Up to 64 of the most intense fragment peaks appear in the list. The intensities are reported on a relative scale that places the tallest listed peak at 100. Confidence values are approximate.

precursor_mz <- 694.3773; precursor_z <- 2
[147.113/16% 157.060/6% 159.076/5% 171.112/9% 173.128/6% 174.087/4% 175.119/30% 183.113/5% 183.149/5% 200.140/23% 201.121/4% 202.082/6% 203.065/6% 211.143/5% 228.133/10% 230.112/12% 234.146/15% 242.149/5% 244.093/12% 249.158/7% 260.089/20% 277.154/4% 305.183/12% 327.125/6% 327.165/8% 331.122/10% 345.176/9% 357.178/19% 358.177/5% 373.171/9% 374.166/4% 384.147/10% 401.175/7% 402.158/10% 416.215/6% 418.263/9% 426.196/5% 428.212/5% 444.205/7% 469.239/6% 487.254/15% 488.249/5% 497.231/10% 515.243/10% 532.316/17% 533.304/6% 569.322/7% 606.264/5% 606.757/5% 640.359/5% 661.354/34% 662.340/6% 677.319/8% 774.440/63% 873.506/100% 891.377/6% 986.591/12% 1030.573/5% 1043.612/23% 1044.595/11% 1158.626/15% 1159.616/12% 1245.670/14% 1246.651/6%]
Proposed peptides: {"AASDGIVLENLASK": "confident"}
Modifications: none; Elemental formula: C59H102N16O22; Mass error: +3.3 ppm; Bonds covered: 12 of 13
Peak labels:
y1+ +K 147.113
y2+ +S 234.146
y3+ +A 305.183
y4+ +L 418.263
y5+ +N 532.316
y6+ +E 661.354
y7+ +L 774.440
y8+ +V 873.506
y9+ +I 986.591
y10+ +G 1043.612
y11+ +D 1158.626
y12+ +S 1245.670
b3+ +AAS 230.112
b5+ +DG 402.158
b6+ +I 515.243
b4-H2O+ 327.125
b5-H2O+ 384.147
b6-H2O+ 497.231
a5+ 374.166
a6+ 487.254
AS internal 159.076
GI internal 171.112
NL-CO internal 200.140
SD internal 203.065
NL internal 228.133
EN internal 244.093
SDG internal 260.089
LEN internal 357.178
SDGI internal 373.171
ENLA internal 428.212

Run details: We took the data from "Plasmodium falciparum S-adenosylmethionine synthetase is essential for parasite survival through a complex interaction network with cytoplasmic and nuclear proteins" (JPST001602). Biotin labelling (50 µM); streptavidin bead enrichment; SP3 tryptic digestion; nanoLC on HSS-T3 C18 with a 40-min gradient; Orbitrap Exploris 480 positive-mode DDA Top10; label-free quantification in MaxQuant; three technical replicates. Sample conditions: organism: Plasmodium falciparum; strain: NF54; extract: streptavidin pull-down of biotinylated proteins; method: nanoLC-MS/MS Orbitrap Exploris 480 DDA positive mode. Protease used: trypsin. The fragmentation method was HCD.